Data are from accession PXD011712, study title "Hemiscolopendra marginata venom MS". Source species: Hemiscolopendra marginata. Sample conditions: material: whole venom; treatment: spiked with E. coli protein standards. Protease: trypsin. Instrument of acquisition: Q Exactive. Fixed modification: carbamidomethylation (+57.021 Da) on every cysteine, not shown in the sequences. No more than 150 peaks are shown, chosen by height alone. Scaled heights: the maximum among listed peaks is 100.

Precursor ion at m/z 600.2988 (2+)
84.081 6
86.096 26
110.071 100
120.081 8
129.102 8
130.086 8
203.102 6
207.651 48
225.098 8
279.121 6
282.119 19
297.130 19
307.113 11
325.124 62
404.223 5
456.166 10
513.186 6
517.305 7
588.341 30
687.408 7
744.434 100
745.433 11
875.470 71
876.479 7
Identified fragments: 687.408 y5+ | 513.186 b5+ | 86.096 immonium L/I
Assignment: GPNDERWGIR, toss-up, 60%
Precursor neutral mass: 1198.583 Da